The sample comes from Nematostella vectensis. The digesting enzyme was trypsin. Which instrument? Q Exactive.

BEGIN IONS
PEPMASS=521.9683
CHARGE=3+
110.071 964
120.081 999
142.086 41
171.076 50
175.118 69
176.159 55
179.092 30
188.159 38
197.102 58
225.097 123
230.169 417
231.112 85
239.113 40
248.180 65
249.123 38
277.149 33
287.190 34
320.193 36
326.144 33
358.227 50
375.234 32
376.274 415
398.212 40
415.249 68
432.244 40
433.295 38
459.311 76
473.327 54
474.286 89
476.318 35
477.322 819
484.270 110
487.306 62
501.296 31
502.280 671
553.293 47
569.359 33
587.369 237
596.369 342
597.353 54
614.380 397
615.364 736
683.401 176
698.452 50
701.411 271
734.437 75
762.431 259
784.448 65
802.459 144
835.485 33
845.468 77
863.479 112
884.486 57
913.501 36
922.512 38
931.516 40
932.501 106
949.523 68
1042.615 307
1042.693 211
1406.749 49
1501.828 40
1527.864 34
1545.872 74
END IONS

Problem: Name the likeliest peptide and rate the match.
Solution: [TMT6plex]-GAGSIFTSHTK[TMT6plex], 0.99

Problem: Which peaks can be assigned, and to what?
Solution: 376.274 -> y1, 477.322 -> y2, 614.380 -> y3, 701.411 -> y4, 802.459 -> y5, 949.523 -> y6, 287.190 -> b1, 358.227 -> b2, 415.249 -> b3, 502.280 -> b4, 615.364 -> b5, 762.431 -> b6, 863.479 -> b7, 459.311 -> y2-H2O, 596.369 -> y3-H2O, 683.401 -> y4-H2O, 784.448 -> y5-H2O, 931.516 -> y6-H2O, 484.270 -> b4-H2O, 597.353 -> b5-H2O, 845.468 -> b7-H2O, 932.501 -> b8-H2O, 474.286 -> a4, 587.369 -> a5, 734.437 -> a6, 835.485 -> a7, 197.102 -> int. SH-CO, 225.097 -> int. SH, 231.112 -> int. FT-H2O, 239.113 -> int. HT, 249.123 -> int. FT, 326.144 -> int. TSH, 110.071 -> immonium H, 120.081 -> immonium F, 230.169 -> whole tag

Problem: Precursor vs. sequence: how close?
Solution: Error +0.5 ppm vs. calculated m/z 521.9680.

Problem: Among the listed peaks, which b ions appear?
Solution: b1, b2, b3, b4, b5, b6 and b7.

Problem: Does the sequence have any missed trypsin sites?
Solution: None.